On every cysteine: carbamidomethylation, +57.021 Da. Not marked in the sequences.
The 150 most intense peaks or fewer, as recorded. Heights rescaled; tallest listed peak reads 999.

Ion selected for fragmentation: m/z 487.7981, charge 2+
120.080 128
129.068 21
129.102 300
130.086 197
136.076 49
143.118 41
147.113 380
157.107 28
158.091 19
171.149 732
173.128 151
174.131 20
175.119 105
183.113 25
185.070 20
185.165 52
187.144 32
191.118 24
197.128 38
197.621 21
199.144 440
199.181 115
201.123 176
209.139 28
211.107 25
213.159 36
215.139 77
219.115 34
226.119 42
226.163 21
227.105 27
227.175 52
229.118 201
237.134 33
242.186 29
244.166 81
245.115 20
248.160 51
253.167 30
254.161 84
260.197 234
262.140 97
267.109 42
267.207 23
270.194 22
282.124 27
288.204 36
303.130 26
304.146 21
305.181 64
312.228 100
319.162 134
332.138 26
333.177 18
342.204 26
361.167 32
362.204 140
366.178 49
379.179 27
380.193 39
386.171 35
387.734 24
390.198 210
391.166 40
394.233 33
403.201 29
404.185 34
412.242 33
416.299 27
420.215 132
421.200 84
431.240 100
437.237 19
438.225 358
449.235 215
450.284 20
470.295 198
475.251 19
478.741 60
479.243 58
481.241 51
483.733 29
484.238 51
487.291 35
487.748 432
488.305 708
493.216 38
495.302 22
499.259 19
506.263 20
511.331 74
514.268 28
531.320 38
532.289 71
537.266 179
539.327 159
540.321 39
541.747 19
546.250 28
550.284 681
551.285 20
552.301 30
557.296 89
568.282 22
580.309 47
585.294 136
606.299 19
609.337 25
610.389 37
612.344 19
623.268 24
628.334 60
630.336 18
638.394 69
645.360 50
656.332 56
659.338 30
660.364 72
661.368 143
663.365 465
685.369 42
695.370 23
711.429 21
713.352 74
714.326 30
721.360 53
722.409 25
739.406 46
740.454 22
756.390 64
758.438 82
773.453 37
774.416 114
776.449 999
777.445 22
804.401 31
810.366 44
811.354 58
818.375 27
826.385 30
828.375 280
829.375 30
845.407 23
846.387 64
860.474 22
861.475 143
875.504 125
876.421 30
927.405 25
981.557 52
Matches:
1) VVLITSGGTK, 99%
Chemical formula: C43H79N11O14 | Share of listed intensity explained: 39% | Backbone bonds with an ion: 8 of 9 | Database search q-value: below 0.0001 | Species: Mus musculus | Measured neutral mass: 973.582 Da | Residues whose order the peaks leave open: none
Peak annotations: 147.113 y1; 248.160 y2; 305.181 y3; 362.204 y4; 449.235 y5; 550.284 y6; 663.365 y7; 776.449 y8; 199.144 b2; 312.228 b3; 129.102 y1-H2O; 130.086 y1-NH3; 645.360 y7-H2O; 758.438 y8-H2O; 171.149 a2; 185.165 internal VL-CO; 187.144 internal IT-CO; 197.128 internal IT-H2O; 199.181 internal LI-CO; 213.159 internal VL; 215.139 internal IT; 227.175 internal LI; 303.130 internal TSGG; 551.285 y6 isotope

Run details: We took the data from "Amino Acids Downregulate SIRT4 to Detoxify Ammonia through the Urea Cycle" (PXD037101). The biological source of the sample is Mus musculus. Conditions of this sample: material: liver; extract: carbamyl-lysine peptide immunoenrichment. Proteolysis: trypsin. Mass spectrometer Orbitrap Fusion Lumos, fragmentation HCD.